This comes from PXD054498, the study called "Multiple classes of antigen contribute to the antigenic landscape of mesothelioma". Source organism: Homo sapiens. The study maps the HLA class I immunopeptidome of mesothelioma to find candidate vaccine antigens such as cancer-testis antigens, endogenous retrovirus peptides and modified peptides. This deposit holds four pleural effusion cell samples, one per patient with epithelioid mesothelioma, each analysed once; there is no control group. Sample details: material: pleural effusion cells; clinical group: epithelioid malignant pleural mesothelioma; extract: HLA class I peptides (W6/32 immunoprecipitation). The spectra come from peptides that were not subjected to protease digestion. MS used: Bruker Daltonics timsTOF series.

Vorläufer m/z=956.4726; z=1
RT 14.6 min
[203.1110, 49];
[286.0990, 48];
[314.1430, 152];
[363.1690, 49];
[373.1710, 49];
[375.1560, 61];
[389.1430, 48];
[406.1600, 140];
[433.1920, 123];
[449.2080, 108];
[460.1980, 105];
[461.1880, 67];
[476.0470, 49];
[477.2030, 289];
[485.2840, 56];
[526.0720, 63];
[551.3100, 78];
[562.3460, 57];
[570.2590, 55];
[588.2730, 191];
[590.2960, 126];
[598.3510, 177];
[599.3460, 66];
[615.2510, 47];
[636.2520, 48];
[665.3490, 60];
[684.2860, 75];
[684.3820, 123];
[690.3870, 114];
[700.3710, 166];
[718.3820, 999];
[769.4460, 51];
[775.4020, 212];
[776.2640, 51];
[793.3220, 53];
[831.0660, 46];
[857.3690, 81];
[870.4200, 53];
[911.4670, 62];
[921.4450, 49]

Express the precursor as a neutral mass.
Mass (neutral) 955.465 Da, computed as (m/z − 1.00728) × 1.

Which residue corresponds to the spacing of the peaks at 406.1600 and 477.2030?
The peaks are 71.0430 apart, matching alanine (A) with residue mass 71.0371.

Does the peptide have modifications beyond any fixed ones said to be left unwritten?
No, none.

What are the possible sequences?
GAYNAKIGY
Reliability: firm, 99%

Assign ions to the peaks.
389.1430: b4-NH3
406.1600: b4
449.2080: a5
477.2030: b5
551.3100: y5
588.2730: b6-NH3
665.3490: y6
690.3870: a7
700.3710: b7-H2O
718.3820: b7
775.4020: b8

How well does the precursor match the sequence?
Using the theoretical m/z of 956.4836, one obtains an error of -11.5 ppm.